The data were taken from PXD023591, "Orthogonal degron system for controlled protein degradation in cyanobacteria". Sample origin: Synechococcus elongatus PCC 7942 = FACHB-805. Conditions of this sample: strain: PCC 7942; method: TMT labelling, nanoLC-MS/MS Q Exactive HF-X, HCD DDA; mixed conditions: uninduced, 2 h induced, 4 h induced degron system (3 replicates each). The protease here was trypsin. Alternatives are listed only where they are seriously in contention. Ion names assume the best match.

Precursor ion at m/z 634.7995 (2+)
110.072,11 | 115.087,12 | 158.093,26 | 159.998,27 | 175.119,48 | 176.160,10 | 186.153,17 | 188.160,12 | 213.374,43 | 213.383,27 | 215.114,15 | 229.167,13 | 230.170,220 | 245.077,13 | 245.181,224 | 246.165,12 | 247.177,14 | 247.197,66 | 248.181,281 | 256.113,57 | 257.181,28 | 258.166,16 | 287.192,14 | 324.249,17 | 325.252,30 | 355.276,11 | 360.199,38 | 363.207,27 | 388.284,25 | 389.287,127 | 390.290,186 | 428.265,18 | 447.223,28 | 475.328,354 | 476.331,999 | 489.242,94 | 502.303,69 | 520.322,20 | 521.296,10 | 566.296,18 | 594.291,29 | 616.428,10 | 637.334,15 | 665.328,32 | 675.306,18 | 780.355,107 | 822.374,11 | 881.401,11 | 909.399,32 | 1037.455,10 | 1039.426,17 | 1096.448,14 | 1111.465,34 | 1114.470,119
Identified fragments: y_1 at 175.119 | y_3 at 360.199 | y_4 at 489.242 | y_6 at 675.306 | y_7 at 822.374 | b_1 at 287.192 | b_2 at 447.223 | b_3 at 594.291 | b_4 at 665.328 | b_5 at 780.355 | b_6 at 909.399 | b_7 at 1037.455 | y_1-17 at 158.093 | y_2-17 at 215.114 | a_3 at 566.296 | a_4 at 637.334 | a_6 at 881.401 | intact tag at 230.170
Peptide: [TMT6plex]-GC[Carbamidomethyl]FADEQGR (prob. 90%)
Modified residues: a TMT 6/10/11-plex tag on the N-terminus and carbamidomethylation on C2 | Molecular formula: C49[13C]4H82N15[15N]O18S | Precursor error: +2.1 ppm | Matched intensity: 21% | From protein: 3-isopropylmalate dehydrogenase (leuB, Q31N34) | Organism: Synechococcus elongatus | Order not fixed by the main ion series: none